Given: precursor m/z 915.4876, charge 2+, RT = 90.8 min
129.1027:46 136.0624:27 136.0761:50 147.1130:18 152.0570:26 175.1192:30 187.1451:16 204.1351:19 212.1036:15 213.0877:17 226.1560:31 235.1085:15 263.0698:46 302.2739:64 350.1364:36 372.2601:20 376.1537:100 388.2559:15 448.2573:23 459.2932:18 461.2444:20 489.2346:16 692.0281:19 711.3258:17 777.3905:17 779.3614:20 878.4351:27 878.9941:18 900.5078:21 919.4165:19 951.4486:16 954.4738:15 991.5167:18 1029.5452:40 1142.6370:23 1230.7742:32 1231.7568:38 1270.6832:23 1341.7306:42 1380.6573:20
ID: M[+15.9949]DLIAQIEAEQIAALGK
Reliability: almost certain
Alternative assignments: none close
Mods: oxidation on M1
Chemical formula: C79H136N20O27S
Precursor mass error: +0.1 ppm
Matched intensity: 41%
Bond coverage: 11 of 16
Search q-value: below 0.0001
Order not fixed by the main ion series: M1-D2, A9-I12, A14-L15
Annotation:
ion	m/z
y1-H2O	129.1027
y1	147.1130
y2	204.1351
b2	263.0698
b3	376.1537
y4	388.2559
y5	459.2932
a4	461.2444
b4	489.2346
y9	900.5078
y10	1029.5452
y11	1142.6370
y12	1270.6832
y13	1341.7306

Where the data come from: Digestion was done with trypsin. For these measurements the instrument was Q Exactive HF-X and fragmentation was done by HCD.